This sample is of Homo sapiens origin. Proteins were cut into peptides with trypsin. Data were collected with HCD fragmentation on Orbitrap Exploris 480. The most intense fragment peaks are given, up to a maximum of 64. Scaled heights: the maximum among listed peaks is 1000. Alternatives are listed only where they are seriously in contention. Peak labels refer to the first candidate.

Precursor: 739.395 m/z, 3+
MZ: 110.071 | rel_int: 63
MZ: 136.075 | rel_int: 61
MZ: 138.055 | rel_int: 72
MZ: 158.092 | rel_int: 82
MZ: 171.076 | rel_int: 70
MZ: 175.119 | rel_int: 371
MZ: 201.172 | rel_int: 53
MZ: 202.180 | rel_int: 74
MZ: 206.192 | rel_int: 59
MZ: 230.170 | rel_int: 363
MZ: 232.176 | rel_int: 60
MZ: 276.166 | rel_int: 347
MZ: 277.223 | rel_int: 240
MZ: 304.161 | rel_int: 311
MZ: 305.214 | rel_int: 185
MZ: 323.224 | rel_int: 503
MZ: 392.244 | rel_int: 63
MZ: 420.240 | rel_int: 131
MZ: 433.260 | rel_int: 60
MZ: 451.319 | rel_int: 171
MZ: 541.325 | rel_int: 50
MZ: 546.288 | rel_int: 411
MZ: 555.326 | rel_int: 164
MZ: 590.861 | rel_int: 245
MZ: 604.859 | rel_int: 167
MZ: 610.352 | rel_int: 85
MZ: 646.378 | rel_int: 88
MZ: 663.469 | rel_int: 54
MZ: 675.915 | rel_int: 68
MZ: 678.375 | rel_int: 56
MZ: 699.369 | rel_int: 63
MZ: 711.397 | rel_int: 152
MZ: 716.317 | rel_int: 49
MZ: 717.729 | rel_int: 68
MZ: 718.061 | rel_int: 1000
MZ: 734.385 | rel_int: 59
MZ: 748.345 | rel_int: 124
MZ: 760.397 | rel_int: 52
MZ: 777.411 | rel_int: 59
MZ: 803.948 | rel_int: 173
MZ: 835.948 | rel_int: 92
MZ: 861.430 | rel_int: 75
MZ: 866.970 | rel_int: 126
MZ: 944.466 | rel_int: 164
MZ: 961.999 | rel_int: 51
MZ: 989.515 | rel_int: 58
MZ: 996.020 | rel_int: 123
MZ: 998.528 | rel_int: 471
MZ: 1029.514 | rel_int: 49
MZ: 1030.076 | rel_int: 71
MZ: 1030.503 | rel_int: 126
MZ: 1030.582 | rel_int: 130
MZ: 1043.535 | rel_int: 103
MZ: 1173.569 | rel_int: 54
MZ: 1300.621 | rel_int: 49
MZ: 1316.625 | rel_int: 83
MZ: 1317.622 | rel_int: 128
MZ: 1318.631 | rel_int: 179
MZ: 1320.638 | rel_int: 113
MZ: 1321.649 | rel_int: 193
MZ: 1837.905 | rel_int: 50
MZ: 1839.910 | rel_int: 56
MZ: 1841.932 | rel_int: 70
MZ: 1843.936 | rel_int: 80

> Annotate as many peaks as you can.
y1 at 175.119, y2 at 304.161, y4 at 546.288, y6 at 748.345, y7 at 861.430, b1 at 420.240, b4(2+) at 555.326, b5(2+) at 604.859, b6(2+) at 678.375, b9(2+) at 835.948, y1-NH3 at 158.092, y8-CH4SO at 944.466, y9-CH4SO at 1043.535, a1 at 392.244, parent-CH4SO(3+) at 718.061, whole tag at 305.214

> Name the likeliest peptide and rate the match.
[TMTpro]-N[Deamidated]K[TMTpro]QEVM[Oxidation]ISDLEER - very high

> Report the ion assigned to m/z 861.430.
The peak at m/z 861.430 is assigned to y7, which represents the last 7 residues (ISDLEER), charge 1+.

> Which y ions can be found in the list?
y1, y2, y4, y6 and y7.

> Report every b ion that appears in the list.
b1, b4, b5, b6 and b9.